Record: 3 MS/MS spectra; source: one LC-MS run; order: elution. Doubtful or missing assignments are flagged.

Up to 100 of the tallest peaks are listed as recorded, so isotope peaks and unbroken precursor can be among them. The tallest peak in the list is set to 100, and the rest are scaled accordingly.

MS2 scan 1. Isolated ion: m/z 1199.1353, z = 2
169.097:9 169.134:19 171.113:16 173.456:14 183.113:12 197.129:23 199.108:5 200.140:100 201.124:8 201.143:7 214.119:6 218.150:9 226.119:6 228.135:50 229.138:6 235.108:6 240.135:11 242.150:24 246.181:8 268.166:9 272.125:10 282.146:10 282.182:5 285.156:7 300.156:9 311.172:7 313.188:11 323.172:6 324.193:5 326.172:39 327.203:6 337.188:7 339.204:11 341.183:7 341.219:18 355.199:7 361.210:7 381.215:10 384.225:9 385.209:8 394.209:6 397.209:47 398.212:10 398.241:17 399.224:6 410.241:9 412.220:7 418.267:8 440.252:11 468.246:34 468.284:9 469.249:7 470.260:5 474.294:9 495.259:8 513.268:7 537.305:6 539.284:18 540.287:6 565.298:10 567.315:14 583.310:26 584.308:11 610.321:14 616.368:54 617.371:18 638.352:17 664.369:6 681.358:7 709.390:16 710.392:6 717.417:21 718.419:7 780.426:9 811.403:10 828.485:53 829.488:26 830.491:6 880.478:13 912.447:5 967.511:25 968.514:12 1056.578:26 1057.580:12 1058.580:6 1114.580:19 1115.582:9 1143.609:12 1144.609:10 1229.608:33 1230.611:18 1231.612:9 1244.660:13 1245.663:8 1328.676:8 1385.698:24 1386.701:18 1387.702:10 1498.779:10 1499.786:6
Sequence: none found

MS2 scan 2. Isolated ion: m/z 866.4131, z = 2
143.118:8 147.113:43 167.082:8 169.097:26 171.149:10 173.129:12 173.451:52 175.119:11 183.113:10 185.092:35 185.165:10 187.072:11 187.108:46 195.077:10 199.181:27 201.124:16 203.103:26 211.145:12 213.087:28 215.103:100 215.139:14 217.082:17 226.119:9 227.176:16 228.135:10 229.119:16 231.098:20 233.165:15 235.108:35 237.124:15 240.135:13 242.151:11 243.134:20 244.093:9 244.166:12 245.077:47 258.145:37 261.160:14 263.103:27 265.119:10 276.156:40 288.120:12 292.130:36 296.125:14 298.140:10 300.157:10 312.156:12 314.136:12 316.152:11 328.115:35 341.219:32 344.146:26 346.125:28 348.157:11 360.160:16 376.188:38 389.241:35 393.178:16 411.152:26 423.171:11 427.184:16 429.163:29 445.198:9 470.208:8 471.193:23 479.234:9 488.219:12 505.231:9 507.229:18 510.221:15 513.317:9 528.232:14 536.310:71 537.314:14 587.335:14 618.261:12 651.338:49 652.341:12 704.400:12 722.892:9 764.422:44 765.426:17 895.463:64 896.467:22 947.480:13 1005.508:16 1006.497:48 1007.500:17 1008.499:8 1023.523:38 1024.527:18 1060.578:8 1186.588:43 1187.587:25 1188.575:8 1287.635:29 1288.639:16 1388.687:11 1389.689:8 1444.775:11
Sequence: unassigned

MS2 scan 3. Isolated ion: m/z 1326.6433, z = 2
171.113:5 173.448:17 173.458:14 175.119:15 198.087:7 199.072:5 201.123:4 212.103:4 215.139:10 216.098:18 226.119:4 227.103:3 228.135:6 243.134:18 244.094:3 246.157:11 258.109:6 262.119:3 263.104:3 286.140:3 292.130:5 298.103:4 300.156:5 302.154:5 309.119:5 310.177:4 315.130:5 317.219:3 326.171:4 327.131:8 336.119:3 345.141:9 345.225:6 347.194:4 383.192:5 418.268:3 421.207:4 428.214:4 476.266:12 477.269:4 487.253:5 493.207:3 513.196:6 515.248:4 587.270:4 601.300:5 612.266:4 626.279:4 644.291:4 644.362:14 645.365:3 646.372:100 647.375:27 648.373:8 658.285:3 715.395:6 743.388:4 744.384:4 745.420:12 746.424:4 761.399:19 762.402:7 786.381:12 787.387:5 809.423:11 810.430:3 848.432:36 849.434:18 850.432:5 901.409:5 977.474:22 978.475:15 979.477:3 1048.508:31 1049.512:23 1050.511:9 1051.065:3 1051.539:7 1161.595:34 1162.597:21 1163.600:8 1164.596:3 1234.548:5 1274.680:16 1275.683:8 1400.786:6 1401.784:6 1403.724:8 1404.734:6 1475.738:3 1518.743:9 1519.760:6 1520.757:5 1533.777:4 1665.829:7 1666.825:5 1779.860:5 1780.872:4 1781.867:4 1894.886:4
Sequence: no peptide assigned
A peptide near this m/z would explain some peaks: IESQEGLDNFDEILAESDGIMVAR, 2+, precursor 1326.13. Ions: 175.119 = y1+ | 243.134 = b2+ | 246.157 = y2+ | 345.225 = y3+ | 476.266 = y4+ | 587.270 = b5+ | 644.291 = b6+ | 646.372 = y6+ | 761.399 = y7+ | 848.432 = y8+ | 977.474 = y9+ | 1048.508 = y10+ | 1161.595 = y11+ | 1274.680 = y12+ | 1403.724 = y13+ | 1518.743 = y14+ | 1779.860 = y16+ | 1894.886 = y17+

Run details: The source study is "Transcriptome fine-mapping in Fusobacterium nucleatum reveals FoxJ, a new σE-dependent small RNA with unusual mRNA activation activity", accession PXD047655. The sample is from Fusobacterium nucleatum subsp. nucleatum ATCC 23726. Digest: trypsin. Note that the data were acquired on Orbitrap Fusion with HCD fragmentation.